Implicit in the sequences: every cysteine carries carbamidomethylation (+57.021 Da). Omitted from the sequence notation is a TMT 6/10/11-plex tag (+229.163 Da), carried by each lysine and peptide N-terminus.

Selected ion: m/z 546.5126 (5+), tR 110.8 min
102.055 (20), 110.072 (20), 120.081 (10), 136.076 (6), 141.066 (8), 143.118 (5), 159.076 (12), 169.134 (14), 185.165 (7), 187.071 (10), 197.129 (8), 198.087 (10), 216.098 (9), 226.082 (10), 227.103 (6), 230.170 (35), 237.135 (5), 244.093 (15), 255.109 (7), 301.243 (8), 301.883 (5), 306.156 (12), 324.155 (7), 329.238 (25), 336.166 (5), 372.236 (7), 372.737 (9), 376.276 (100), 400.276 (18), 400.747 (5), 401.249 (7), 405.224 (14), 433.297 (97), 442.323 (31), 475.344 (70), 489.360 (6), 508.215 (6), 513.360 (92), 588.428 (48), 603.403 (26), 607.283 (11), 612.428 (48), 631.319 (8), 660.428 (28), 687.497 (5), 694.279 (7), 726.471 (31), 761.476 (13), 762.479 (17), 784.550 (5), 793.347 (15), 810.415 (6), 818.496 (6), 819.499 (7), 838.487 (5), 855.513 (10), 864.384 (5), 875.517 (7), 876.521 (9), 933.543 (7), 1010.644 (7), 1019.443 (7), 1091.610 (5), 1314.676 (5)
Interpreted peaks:
y1 +K: 376.276
y2 +V: 475.344
y3 +L: 588.428
y4 +V: 687.497
y5 +P: 784.550
y7 +PE: 1010.644
b1 +V: 329.238
b2 +L: 442.323
b3 +A: 513.360
b4 +V: 612.428
b5 +N: 726.471
b6 +E: 855.513
b11: 1314.676
b14++ +PAH: 810.415
b6-NH3: 838.487
a1: 301.243
internal-GE-CO: 159.076
internal-VP-CO: 169.134
internal-GE: 187.071
internal-VP: 197.129
internal-NE-CO: 216.098
internal-NE-H2O: 226.082
internal-PE: 227.103
internal-HV: 237.135
internal-NE: 244.093
internal-PAH: 306.156
internal-PEP: 324.155
internal-PAHV: 405.224
internal-PAHVPE: 631.319
imm. E: 102.055
imm. H: 110.072
tag ion: 230.170
Best candidate: VLAVNEAGESDPAHVPEPVLVK, 99%
Monoisotopic mass: 2727.5213 Da; Precursor mass error: +2.0 ppm; Cleavages seen: 14 of 21; Source protein: Titin (Ttn, A2ASS6); Residues: 18978-18999; Precursor neutral mass: 2727.527 Da
Looks chimeric with: VAFITGGGTGLGK (3+), giving b2 400.276, y2 433.297, y4 603.403, b4 660.428, b5 761.476, b6 818.496, b7 875.517

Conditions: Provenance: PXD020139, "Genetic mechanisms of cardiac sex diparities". The specimen is from Mus musculus. Proteins were proteolysed with trypsin. Acquisition: HCD on Q Exactive HF.